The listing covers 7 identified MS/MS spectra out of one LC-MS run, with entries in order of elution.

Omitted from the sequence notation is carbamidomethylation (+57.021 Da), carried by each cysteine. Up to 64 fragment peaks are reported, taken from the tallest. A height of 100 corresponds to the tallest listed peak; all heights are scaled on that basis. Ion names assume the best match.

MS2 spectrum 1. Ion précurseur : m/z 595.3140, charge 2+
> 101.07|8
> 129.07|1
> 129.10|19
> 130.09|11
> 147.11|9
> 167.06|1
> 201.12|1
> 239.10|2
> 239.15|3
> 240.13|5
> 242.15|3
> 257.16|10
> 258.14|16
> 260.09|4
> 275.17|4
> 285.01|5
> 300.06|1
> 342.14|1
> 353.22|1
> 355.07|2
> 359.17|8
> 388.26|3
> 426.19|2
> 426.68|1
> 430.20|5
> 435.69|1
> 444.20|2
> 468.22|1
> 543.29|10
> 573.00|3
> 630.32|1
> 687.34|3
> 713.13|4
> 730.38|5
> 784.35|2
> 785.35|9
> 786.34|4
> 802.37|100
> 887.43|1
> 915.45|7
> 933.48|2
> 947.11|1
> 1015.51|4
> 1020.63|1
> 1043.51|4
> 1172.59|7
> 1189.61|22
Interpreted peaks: y1 +K = 147.11, y2 +Q = 275.17, y3 +I = 388.26, b3 +RSD = 359.17, b4 +A = 430.20, b5 +L = 543.29, b6 +S = 630.32, b7 +G = 687.34, b8 +D = 802.37, b9 +I = 915.45, b10 +Q = 1043.51, y1-H2O = 129.10, y1-NH3 = 130.09, y2-H2O = 257.16, y2-NH3 = 258.14, y10-H2O = 1015.51, b3-NH3 = 342.14, b8-NH3 = 785.35, parent = 1189.61, int. LS = 201.12, int. IQ = 242.15, int. SGD = 260.09, Q immonium = 101.07
Best hit: RSDALSGDIQK (0.99)
Calculated monoisotopic mass: 1188.6099 Da | Intensity explained: 82% | Bond coverage: 8 of 10

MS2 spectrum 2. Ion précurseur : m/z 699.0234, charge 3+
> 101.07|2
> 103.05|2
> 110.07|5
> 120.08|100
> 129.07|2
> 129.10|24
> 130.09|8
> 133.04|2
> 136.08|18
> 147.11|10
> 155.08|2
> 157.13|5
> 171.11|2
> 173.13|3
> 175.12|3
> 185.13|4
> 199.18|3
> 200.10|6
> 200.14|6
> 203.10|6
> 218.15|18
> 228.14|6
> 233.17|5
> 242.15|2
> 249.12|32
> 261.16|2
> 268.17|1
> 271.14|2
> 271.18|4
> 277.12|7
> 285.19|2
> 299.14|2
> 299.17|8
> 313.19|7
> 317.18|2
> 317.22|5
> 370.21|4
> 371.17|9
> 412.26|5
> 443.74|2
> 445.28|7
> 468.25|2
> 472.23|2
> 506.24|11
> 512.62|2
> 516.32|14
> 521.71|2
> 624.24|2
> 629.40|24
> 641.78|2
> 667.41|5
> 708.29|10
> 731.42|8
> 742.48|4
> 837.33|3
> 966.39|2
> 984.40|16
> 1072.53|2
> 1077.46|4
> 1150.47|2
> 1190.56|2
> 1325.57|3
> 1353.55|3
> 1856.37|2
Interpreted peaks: y1 +K = 147.11, y2 +A = 218.15, y3 +V = 317.22, y5 +GA = 445.28, y6 +A = 516.32, y7 +I = 629.40, y8 +I = 742.48, b2 +FE = 277.12, b8 = 984.40, b11^2 +PSN = 641.78, b12 +A = 1353.55, y1-H2O = 129.10, y1-NH3 = 130.09, y2-H2O = 200.14, b5-H2O = 624.24, b8-H2O = 966.39, b10-H2O = 1150.47, a2 = 249.12, a12 = 1325.57, int. AG-CO = 101.07, int. AG = 129.07, int. AI-CO = 157.13, int. AV = 171.11, int. AI = 185.13, int. AGA = 200.10, int. GAV = 228.14, int. IAG = 242.15, int. NAI = 299.17, int. IAGA = 313.19, int. NAII = 412.26, int. DYRA = 506.24, F immonium = 120.08, Y immonium = 136.08
Best hit: FESDYRADPSNAIIAGAVAK (0.99)
Calculated monoisotopic mass: 2094.0382 Da | Intensity explained: 78% | Bond coverage: 10 of 19

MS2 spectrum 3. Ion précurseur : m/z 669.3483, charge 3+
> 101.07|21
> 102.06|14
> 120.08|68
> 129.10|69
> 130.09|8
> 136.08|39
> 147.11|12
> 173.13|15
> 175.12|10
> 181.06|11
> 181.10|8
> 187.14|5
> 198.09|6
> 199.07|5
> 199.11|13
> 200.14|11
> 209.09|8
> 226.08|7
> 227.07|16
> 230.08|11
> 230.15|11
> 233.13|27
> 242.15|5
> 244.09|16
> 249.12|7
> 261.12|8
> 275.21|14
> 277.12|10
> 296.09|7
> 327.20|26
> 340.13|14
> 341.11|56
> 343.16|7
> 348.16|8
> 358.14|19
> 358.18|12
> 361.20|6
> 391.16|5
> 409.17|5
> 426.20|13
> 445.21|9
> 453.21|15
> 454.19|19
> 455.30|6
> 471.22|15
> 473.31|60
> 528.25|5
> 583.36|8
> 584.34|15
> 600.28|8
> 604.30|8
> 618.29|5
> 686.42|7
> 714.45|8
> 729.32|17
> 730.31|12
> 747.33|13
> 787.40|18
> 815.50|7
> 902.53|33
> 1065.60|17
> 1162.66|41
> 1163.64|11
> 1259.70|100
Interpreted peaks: y1 +K = 147.11, y2 +K = 275.21, y4 +PT = 473.31, y6 +LQ = 714.45, y7 +T = 815.50, y8 +S = 902.53, y9 +Y = 1065.60, y10 +P = 1162.66, y11 +P = 1259.70, b2 +QD = 244.09, b3 +N = 358.14, b4 +L = 471.22, b5 +F = 618.29, b6 +E = 747.33, y1-H2O = 129.10, y1-NH3 = 130.09, y4-H2O = 455.30, y5-H2O = 583.36, y5-NH3 = 584.34, b2-H2O = 226.08, b2-NH3 = 227.07, b3-H2O = 340.13, b3-NH3 = 341.11, b4-H2O = 453.21, b4-NH3 = 454.19, b5-H2O = 600.28, b6-H2O = 729.32, b6-NH3 = 730.31, int. PT-H2O = 181.10, int. PT = 199.11, int. DN = 230.08, int. TK = 230.15, int. PY-CO = 233.13, int. LQ = 242.15, int. FE-CO = 249.12, int. PY = 261.12, int. FE = 277.12, int. PTK = 327.20, int. DNL = 343.16, int. PYS = 348.16, int. PPY = 358.18, int. PPYS = 445.21, E immonium = 102.06, F immonium = 120.08, Y immonium = 136.08
Best hit: QDNLFEPPYSTLQPTKK (0.99)
Calculated monoisotopic mass: 2005.0157 Da | Intensity explained: 84% | Bond coverage: 13 of 16

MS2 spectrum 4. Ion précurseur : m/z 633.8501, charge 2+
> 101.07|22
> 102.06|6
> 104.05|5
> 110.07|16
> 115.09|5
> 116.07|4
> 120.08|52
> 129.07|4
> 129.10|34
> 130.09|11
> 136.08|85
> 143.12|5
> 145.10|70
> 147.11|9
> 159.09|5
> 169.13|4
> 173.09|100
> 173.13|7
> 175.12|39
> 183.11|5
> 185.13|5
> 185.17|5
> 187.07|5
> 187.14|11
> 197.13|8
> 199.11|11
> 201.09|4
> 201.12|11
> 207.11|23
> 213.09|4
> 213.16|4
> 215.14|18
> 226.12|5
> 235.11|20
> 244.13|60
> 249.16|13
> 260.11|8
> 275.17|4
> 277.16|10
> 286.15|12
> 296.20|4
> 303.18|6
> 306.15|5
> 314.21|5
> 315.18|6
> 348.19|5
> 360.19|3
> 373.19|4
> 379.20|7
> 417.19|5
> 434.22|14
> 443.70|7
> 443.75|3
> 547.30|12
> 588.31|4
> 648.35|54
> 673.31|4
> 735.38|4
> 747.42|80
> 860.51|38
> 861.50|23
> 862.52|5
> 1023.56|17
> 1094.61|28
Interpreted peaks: y1 +R = 175.12, y2 +Q = 303.18, y3 +M = 434.22, y4 +L = 547.30, y5 +T = 648.35, y6 +V = 747.42, y7 +L = 860.51, y9 +AY = 1094.61, b2 +TA = 173.09, b3 +A = 244.13, y2-NH3 = 286.15, y3-NH3 = 417.19, b3-H2O = 226.12, a2 = 145.10, int. VT-CO = 173.13, int. VT-H2O = 183.11, int. LV-CO = 185.17, int. TL-CO = 187.14, int. TL-H2O = 197.13, int. VT = 201.12, int. AY-CO = 207.11, int. LV = 213.16, int. TL = 215.14, int. AY = 235.11, int. YL-CO = 249.16, int. MQ = 260.11, int. YL = 277.16, int. LVT-H2O = 296.20, int. AAY = 306.15, int. LVT = 314.21, int. AYL = 348.19, Q immonium = 101.07, M immonium = 104.05, Y immonium = 136.08
Best hit: TAAYLVTLMQR (0.99)
Calculated monoisotopic mass: 1265.6802 Da | Intensity explained: 74% | Bond coverage: 9 of 10

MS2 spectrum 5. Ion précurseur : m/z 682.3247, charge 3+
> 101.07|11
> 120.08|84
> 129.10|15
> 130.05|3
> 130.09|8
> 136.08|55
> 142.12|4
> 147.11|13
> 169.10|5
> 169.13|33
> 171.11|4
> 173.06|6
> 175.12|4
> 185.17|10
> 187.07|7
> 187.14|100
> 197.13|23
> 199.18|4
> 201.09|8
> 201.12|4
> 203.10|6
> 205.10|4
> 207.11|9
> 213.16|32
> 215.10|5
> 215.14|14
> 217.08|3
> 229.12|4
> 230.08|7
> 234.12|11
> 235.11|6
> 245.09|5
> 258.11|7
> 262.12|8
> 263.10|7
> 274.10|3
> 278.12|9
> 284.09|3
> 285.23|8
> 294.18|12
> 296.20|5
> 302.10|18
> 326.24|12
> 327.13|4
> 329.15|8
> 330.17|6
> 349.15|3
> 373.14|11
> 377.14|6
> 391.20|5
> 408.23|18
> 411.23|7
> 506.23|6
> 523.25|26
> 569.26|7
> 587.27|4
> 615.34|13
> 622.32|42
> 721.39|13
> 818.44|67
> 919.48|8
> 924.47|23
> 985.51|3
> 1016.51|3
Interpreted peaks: y1 +K = 147.11, y2 +F = 294.18, y3 +N = 408.23, y4 +D = 523.25, y5 +V = 622.32, y6 +V = 721.39, y7 +P = 818.44, y8 +T = 919.48, b2 +TL = 215.14, b3 +D = 330.17, b6 +GEA = 587.27, y1-H2O = 129.10, y1-NH3 = 130.09, y3-NH3 = 391.20, y4-NH3 = 506.23, y9-H2O = 1016.51, b2-H2O = 197.13, b6-H2O = 569.26, a2 = 187.14, int. DG = 173.06, int. GE = 187.07, int. EA = 201.09, int. LD-CO = 201.12, int. AY-CO = 207.11, int. VD = 215.10, int. DT = 217.08, int. LD = 229.12, int. DN = 230.08, int. NF-CO = 234.12, int. AY = 235.11, int. GEA = 258.11, int. NF = 262.12, int. FD = 263.10, int. YN = 278.12, int. DGE-H2O = 284.09, int. PVV = 296.20, int. DGE = 302.10, int. VDN = 329.15, int. AYN = 349.15, int. DGEA = 373.14, int. NFD = 377.14, int. PVVD = 411.23, F immonium = 120.08, Y immonium = 136.08
Best hit: TLDGEAYNFDTPVVDNFK (0.99)
Calculated monoisotopic mass: 2043.9426 Da | Intensity explained: 78% | Bond coverage: 11 of 17

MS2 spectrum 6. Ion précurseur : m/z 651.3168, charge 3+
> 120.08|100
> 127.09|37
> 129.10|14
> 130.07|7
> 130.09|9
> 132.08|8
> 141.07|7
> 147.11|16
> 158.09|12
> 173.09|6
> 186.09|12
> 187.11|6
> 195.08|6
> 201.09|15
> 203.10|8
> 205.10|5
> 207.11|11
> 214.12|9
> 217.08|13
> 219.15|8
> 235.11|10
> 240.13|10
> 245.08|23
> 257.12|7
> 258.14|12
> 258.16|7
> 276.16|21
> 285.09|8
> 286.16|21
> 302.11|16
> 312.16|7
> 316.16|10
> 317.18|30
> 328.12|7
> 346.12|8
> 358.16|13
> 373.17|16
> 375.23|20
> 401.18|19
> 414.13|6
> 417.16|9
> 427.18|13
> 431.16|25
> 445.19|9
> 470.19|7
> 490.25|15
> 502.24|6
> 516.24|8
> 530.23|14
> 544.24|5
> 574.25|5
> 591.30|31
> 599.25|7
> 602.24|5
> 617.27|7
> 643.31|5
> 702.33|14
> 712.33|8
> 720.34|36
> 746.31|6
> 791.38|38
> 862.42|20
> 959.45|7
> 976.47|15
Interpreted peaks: y1 +K = 147.11, y2 +E = 276.16, y3 +V = 375.23, y4 +D = 490.25, y5 +T = 591.30, y6 +E = 720.34, y7 +A = 791.38, y8 +A = 862.42, b2 +VW = 286.16, b3 +D = 401.18, b4 +E = 530.23, b5 +I = 643.31, y1-H2O = 129.10, y1-NH3 = 130.09, y2-H2O = 258.14, y6-H2O = 702.33, b6-H2O = 712.33, a2 = 258.16, parent^2 = 976.47, int. NA-CO = 158.09, int. AE-CO = 173.09, int. NA = 186.09, int. AE = 201.09, int. SF-CO = 207.11, int. VN = 214.12, int. TD = 217.08, int. SF = 235.11, int. DE = 245.08, int. NAA = 257.12, int. WD = 302.11, int. ETD-H2O = 328.12, int. ETD = 346.12, int. DEI = 358.16, int. WDE = 431.16, int. DEIS = 445.19, int. WDEI = 544.24, F immonium = 120.08
Best hit: VWDEISFVNAAETDVEK (0.99)
Calculated monoisotopic mass: 1950.9211 Da | Intensity explained: 71% | Bond coverage: 12 of 16

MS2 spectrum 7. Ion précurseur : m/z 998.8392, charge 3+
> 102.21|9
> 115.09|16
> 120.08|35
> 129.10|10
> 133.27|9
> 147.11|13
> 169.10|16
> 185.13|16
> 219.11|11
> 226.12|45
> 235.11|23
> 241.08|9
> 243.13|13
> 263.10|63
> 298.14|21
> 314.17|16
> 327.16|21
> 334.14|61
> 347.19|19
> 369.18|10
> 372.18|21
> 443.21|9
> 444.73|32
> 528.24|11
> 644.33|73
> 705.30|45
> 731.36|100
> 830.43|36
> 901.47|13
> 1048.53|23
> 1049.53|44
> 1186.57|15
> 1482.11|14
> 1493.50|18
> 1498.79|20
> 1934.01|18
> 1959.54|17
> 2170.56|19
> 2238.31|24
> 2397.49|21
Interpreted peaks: y1 +K = 147.11, y3 +AE = 347.19, y6 +PAE = 644.33, y7 +S = 731.36, y8 +V = 830.43, y9 +A = 901.47, y10 +F = 1048.53, b2 +DF = 263.10, b3 +A = 334.14, b6 +LEE = 705.30, y1-H2O = 129.10, a2 = 235.11, int. PA = 169.10, int. AL = 185.13, int. FA = 219.11, int. PQ = 226.12, int. LE = 243.13, int. PAE = 298.14, int. ALE = 314.17, int. PQT = 327.16, int. PAEA = 369.18, int. LEE = 372.18, int. ALEE = 443.21, int. PQTSGG = 528.24, F immonium = 120.08
Best hit: DFALEEIIFDPQTSGGLLFAVSPAEAEK (0.90)
Calculated monoisotopic mass: 2993.4910 Da | Intensity explained: 72% | Bond coverage: 10 of 27

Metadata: Cell pellets lysed in SDS/DTT with heating and sonication, FASP digestion with trypsin, desalted; nanoLC on a 50 cm C18 column with a 90 min gradient; Q Exactive data-dependent top-10 HCD. Experimental condition: material: cell pellet. Proteins were subjected to digestion with trypsin. Acquisition was done on Q Exactive.